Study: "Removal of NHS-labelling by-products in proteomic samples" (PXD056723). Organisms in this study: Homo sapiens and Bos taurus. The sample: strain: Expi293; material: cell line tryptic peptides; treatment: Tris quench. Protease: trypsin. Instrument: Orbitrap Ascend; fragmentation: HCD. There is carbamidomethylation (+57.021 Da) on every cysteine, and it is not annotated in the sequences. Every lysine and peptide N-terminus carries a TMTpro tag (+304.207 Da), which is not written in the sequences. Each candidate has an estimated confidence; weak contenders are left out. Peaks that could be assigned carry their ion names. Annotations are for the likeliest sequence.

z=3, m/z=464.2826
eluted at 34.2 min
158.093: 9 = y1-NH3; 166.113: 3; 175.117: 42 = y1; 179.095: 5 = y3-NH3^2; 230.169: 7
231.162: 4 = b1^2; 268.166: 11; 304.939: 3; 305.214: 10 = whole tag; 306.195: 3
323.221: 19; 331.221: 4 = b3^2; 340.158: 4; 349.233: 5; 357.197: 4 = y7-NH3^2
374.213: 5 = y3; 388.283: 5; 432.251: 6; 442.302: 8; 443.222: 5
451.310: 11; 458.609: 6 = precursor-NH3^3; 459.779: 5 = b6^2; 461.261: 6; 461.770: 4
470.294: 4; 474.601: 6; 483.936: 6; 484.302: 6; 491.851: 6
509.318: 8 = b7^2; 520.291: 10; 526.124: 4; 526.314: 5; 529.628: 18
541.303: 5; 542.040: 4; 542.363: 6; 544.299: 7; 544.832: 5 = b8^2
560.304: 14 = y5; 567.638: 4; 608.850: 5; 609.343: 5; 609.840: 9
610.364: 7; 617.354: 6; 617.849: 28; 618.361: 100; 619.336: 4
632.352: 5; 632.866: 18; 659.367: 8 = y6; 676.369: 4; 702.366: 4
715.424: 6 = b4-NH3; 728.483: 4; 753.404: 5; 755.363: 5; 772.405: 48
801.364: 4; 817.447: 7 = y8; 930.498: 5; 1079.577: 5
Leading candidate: RISAVSVAQR
Reliability: confident
Mods: only the fixed ones | Elemental formula: C53[13C]7H108N18[15N]2O17 | Calculated mass: 1389.8377 Da | Precursor error: -8.4 ppm | Matched intensity: 23% | Bonds covered: 9 of 9 | Observed mass: 1389.826 Da